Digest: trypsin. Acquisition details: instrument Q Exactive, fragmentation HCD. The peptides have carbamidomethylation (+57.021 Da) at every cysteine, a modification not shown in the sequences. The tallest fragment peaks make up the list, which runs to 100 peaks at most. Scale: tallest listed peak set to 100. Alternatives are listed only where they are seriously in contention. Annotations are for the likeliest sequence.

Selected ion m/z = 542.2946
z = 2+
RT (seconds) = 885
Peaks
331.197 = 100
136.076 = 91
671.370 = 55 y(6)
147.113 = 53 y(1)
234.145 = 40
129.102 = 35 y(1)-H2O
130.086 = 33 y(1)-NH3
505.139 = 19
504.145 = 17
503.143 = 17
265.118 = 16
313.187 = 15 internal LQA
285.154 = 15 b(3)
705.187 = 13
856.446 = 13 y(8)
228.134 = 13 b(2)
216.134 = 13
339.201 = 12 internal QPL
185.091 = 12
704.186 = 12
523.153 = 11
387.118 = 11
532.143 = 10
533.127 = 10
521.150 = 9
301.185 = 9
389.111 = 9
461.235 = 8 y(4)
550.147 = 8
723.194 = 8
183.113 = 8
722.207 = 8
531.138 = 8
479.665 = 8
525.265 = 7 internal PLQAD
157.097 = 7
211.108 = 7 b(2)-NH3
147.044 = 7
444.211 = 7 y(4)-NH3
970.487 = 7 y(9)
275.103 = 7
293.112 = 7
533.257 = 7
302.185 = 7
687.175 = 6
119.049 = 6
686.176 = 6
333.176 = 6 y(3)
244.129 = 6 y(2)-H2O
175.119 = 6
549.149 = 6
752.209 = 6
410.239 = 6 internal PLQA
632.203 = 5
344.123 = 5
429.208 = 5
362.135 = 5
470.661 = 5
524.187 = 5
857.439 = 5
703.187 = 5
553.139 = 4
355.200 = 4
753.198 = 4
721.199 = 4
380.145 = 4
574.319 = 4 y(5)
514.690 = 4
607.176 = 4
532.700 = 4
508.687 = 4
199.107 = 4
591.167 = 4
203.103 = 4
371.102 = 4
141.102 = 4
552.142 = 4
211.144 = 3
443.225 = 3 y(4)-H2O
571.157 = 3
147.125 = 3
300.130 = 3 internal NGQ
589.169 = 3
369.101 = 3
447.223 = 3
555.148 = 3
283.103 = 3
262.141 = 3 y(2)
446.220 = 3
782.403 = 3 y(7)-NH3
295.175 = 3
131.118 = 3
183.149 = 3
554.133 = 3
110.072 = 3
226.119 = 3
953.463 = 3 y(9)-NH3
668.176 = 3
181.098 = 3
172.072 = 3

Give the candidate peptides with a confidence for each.
INGQPLQADK
Match confidence: 99%

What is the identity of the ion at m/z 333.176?
The annotation at m/z 333.176 is y(3), which stands for the last 3 residues (ADK), charge 1+.

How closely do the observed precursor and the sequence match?
The m/z calculates to 542.2933, so the error is +2.4 ppm.

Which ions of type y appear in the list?
y1, y2, y3, y4, y5, y6, y8 and y9.

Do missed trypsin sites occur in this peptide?
None present.